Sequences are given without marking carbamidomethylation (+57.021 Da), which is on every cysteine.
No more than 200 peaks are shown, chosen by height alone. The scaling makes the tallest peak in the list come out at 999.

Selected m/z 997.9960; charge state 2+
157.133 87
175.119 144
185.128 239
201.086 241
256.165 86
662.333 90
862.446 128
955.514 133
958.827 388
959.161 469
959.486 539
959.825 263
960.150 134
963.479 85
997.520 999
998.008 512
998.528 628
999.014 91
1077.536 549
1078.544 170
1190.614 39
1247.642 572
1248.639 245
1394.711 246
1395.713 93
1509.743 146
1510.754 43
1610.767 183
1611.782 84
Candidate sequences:
* AIAETDFGINTSIEQVMR (prob. 99%)
Modifications: none
Error: -0.2 ppm
Bonds covered: 11 of 17
Observed mass: 1993.977 Da
Residues whose order the peaks leave open: A1-I2, N10-T11, S12-I13, E14-M17
Fragment matches: 1247.642 -> y11, 1077.536 -> y9, 1394.711 -> y12, 1248.639 -> y11 iso1, 201.086 -> int AE, 185.128 -> b2, 1610.767 -> y14, 1078.544 -> y9 iso1, 1509.743 -> y13, 175.119 -> y1, 862.446 -> y7, 1395.713 -> y12 iso1, 662.333 -> y5, 157.133 -> a2, 256.165 -> b3, 1611.782 -> y14 iso1, 1510.754 -> y13 iso1, 1190.614 -> y10

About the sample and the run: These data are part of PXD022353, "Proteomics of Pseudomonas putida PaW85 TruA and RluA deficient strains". Sample: Pseudomonas putida KT2440. Conditions of this sample: strain: PaW85 (KT2440 isogenic); material: whole cells; genotype: rluA deletion; medium: M9 glucose + casamino acids; time: mid-log phase. For digestion, trypsin was used. Mass spectrometer: LTQ Orbitrap XL.